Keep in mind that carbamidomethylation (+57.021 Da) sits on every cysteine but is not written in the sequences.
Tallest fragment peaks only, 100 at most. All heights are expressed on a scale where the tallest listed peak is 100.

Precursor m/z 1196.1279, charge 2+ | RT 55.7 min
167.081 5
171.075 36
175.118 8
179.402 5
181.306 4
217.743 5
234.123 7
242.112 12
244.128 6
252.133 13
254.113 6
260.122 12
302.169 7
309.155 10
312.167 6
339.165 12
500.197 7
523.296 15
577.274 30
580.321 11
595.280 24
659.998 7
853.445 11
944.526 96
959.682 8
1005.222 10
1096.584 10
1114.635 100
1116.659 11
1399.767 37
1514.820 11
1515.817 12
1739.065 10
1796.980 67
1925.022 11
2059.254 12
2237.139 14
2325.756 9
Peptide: GPPGSAGAPGKDGLN[Deamidated]GLPGPIGPPGPR
Reliability: 0.90
Mods: deamidation on N15; Theoretical neutral mass: 2390.2343 Da; Mass error: +2.9 ppm; Matched intensity: 71%; Cleavages seen: 11 of 26; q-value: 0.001; Protein match: Collagen alpha-1(I) chain (COL1A1, P02452); Residues: 1142-1168; Species: Homo sapiens; Observed mass: 2390.241 Da
Fragment matches: 175.118 [y1] | 234.123 [b3-H2O] | 242.112 [int. PGS] | 244.128 [int. KD] | 252.133 [b3] | 309.155 [b4] | 312.167 [y3-NH3] | 339.165 [int. PPGS] | 523.296 [y5] | 577.274 [b8-H2O] | 580.321 [y6] | 595.280 [b8] | 944.526 [y10] | 1114.635 [y12] | 1399.767 [y15] | 1796.980 [y19] | 1925.022 [y21] | 2237.139 [y25]

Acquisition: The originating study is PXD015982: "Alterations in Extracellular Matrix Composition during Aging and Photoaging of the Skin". The sample under study is from Homo sapiens. Sample conditions: material: skin, forearm (sun-exposed); extract: insoluble ECM fraction (CNBr digest). Protease: trypsin. How were the spectra acquired? On LTQ Orbitrap Velos, using HCD.